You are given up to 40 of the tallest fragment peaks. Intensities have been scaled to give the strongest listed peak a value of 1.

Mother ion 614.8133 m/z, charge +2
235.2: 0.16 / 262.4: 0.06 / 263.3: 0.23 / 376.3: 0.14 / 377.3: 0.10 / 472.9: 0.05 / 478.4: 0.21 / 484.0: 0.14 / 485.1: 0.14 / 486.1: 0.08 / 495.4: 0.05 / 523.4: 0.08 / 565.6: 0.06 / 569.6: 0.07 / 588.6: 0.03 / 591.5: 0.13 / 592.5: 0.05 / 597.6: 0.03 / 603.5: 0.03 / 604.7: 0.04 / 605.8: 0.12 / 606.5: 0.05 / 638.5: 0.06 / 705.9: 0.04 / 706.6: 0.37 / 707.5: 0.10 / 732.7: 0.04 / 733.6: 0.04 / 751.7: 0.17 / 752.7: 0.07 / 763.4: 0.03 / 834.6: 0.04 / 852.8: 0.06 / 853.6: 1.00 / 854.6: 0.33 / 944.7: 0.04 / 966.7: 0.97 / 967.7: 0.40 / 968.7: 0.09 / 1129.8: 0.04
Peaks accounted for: 262.4 [y2], 478.4 [y4], 591.5 [y5], 706.6 [y6], 853.6 [y7], 966.7 [y8], 484.0 [y8++], 1129.8 [y9], 565.6 [y9++], 263.3 [b2], 376.3 [b3], 523.4 [b4], 638.5 [b5], 751.7 [b6], 852.8 [b7], 834.6 [b7-H2O], 235.2 [a2], 495.4 [a4], 605.8 [precursor-H2O++], 592.5 [y5 M+1], 707.5 [y6 M+1], 752.7 [b6 M+1], 854.6 [y7 M+1]
Proposed peptides:
#1 VYIFDITDSR [90%]
#2 VYLFDITDSR [5%]
Elemental formula: C56H85N13O18
Monoisotopic mass: 1227.6136 Da
Precursor mass error: -1.2 ppm
Matched intensity: 78%
Neutral mass: 1227.612 Da
Residues whose order the peaks leave open: S9-R10

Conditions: Origin (species): Selaginella moellendorffii. Sample conditions: run type: fraction series; material: green tissue; extract: native protein extract, size exclusion chromatography; fraction: SEC fraction 26. Proteins were cut into peptides with trypsin. Acquired on Orbitrap Fusion Lumos. Fragment masses are of low resolution, good to about 0.5 m/z.